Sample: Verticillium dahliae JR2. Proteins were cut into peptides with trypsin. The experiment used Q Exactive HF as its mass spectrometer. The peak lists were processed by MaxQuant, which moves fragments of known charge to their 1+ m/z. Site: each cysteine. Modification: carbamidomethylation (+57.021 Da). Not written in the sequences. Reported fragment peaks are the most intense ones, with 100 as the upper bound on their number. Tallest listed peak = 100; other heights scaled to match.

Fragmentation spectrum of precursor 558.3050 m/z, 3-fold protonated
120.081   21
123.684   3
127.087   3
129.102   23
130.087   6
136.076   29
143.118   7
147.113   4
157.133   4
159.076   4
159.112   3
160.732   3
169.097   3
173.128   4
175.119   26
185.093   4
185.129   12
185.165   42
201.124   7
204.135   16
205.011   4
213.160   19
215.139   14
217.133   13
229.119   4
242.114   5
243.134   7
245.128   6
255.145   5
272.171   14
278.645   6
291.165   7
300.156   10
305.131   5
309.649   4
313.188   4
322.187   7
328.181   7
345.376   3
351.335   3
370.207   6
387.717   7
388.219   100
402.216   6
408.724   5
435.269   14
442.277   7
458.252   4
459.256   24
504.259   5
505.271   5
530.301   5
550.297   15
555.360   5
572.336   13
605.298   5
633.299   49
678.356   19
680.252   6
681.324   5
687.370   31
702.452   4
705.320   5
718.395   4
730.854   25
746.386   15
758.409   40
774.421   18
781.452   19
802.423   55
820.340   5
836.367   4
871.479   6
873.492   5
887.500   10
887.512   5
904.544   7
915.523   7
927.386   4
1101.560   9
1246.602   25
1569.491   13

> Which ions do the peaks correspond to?
147.113  y1 +K
204.135  y2 +G
291.165  y3 +S
388.219  y4 +P
459.256  y5 +A
572.336  y6 +L
687.370  y7 +D
758.409  y8 +A
871.479  y9 +L
328.181  b6^2
802.423  b7 +F
915.523  b8 +L
458.252  b8^2
1101.560  b10 +AD
129.102  y1-H2O
130.087  y1-NH3
370.207  y4-H2O
887.512  a8
242.114  internal PSG
300.156  internal LAD
120.081  imm F

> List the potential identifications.
1. TSNRVPFLADLAPSGK | 99%

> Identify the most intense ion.
The peak at m/z 388.219 belongs to y4, i.e. the last 4 residues (PSGK), charge 1+.